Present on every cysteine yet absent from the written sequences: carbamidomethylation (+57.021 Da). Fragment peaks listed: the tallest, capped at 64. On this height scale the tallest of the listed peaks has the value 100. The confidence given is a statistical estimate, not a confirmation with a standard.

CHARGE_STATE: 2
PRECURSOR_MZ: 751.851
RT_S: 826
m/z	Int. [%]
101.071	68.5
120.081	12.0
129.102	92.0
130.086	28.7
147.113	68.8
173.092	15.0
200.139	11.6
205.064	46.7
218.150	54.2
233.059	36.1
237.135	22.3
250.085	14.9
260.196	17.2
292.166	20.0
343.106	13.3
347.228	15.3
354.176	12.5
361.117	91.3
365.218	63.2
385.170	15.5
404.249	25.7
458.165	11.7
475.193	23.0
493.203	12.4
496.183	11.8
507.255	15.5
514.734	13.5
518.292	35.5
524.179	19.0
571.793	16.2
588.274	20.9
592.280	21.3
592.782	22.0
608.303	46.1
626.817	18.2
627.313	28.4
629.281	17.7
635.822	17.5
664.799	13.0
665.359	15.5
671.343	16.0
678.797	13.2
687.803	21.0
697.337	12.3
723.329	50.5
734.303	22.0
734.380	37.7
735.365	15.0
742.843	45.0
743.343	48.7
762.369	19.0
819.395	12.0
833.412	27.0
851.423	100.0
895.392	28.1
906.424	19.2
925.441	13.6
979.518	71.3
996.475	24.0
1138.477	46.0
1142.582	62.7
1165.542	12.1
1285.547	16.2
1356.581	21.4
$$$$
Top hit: no reliable match
Measured neutral mass: 1501.687 Da

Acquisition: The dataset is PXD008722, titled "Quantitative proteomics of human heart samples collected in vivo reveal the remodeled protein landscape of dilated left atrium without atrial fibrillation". Sampled organism(s): Homo sapiens. Conditions of this sample: material: right atrium biopsy; clinical group: mitral valve regurgitation; fraction: 2. Digested with trypsin. These are HCD spectra acquired on Q Exactive.